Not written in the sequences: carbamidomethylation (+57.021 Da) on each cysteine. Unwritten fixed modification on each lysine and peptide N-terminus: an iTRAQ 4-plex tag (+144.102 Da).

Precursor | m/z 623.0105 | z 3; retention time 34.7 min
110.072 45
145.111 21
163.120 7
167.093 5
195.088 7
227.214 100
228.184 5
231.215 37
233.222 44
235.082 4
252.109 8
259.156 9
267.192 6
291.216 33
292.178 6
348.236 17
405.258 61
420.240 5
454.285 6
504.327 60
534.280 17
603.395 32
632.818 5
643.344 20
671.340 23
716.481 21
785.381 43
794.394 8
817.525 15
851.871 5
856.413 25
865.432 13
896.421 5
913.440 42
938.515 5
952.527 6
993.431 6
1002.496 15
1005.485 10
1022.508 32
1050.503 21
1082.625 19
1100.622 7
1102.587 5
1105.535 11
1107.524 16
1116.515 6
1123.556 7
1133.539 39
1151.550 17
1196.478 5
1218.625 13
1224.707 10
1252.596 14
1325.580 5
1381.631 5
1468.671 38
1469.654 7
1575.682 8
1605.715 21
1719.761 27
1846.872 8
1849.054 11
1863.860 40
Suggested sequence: FQGGHNAGHTLVVGGK
Chance of being right: 0.99
PTMs: only the fixed ones
Calculated mass: 1866.0104 Da
Intensity explained: 53%
Cleavages seen: 14 of 15
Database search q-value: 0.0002
Precursor neutral mass: 1866.010 Da
Residues whose order the peaks leave open: none
Peaks accounted for:
110.07 → H immonium
145.11 → whole tag
167.09 → internal GH-CO
195.09 → internal GH
252.11 → internal HN
291.22 → y1
292.18 → b1
348.24 → y2
405.26 → y3
420.24 → b2
504.33 → y4
534.28 → b4
603.40 → y5
632.82 → b11++
643.34 → a5
671.34 → b5
716.48 → y6
785.38 → b6
817.53 → y7
856.41 → b7
896.42 → b8-NH3
913.44 → b8
1022.51 → a9
1050.50 → b9
1123.56 → a10
1133.54 → b10-H2O
1151.55 → b10

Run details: The sample comes from Neisseria gonorrhoeae. Sample details: material: cells; medium: GC agar; time: 20 h growth; extract: whole-cell lysate, tryptic peptides; itraq channels: reference strain ATCC 49226 (114) and three cephalosporin-resistant clinical isolates (115, 116, 117). The peptides come from proteins digested with trypsin. What were the spectra measured on? Q Exactive.